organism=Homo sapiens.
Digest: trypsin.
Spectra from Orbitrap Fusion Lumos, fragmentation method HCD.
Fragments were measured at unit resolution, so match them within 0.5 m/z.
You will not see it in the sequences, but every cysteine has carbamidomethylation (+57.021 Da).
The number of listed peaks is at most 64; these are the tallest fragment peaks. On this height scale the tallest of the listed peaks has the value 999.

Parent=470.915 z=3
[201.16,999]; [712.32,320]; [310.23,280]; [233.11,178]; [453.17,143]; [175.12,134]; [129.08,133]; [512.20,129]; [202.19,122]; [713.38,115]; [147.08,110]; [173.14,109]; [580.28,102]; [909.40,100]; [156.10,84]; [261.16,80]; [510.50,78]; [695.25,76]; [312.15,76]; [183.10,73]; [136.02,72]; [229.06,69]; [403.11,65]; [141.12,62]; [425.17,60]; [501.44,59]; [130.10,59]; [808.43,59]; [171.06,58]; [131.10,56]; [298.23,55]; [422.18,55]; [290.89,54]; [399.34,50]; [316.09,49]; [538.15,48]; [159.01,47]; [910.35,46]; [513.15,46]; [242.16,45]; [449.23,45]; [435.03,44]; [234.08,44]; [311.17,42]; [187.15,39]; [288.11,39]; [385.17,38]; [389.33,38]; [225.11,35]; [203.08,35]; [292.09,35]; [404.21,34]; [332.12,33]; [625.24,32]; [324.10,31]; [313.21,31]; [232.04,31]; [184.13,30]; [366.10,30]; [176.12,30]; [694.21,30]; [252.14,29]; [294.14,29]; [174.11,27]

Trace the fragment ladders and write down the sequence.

From precursor m/z 470.915 and charge 3+, the neutral mass comes to 1409.723 Da.

y ions, from the C-terminus, starting at water plus a proton (19.018):
y1 175.12: +156.10 = R
y2 312.15: +137.03 = H
y3 449.23: +137.08 = H
y4 580.28: +131.05 = M
y5 695.25: +114.97 = D
y6 808.43: +113.18 = L/I
y7 909.40: +100.97 = T
From the end of the y ladder to the whole peptide (MH+): 501.33 = unidentified residues

These singly charged ions give only part of the sequence: (501.33 Da)TLDMHHR. L is written for L/I.

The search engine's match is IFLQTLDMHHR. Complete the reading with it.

- IFLQ: calculated 501.295, observed 501.33
The peptide's calculated mass is 1409.724 Da.

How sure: 99%
Peak labels: 175.12 y1; 233.11 a2; 261.16 b2; 294.14 y2-H2O; 312.15 y2; 449.23 y3; 580.28 y4; 695.25 y5; 808.43 y6; 909.40 y7; 910.35 y7 13C